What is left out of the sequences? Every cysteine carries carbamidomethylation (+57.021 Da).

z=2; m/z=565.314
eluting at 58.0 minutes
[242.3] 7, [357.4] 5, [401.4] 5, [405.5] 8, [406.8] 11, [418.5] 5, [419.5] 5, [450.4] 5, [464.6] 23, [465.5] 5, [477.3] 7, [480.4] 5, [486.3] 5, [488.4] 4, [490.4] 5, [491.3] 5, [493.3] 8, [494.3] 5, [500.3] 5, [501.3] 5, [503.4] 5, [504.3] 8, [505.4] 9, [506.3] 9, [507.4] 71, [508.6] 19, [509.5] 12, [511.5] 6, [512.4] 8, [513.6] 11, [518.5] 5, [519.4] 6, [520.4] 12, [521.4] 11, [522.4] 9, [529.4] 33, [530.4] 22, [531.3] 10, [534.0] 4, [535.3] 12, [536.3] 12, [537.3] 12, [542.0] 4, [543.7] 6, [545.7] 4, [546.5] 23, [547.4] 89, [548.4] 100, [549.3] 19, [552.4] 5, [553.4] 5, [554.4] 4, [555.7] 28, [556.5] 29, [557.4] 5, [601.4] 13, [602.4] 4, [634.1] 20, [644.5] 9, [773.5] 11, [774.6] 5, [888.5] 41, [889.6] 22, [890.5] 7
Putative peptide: ELNEDLKLR, fair, 65%
Measured neutral mass: 1128.613 Da
Matched peaks: 529.4 [y_4], 644.5 [y_5 +D], 773.5 [y_6 +E], 357.4 [b_3 +ELN], 486.3 [b_4 +E], 601.4 [b_5 +D], 512.4 [y_4-NH3], 556.5 [precursor-H2O++], 602.4 [b_5 isotope], 774.6 [y_6 isotope]

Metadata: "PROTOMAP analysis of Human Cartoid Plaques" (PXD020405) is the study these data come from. Biological source: Homo sapiens. enzyme=trypsin. Precursor fragmentation: CID. The fragment scans are low resolution (about ±0.5 m/z).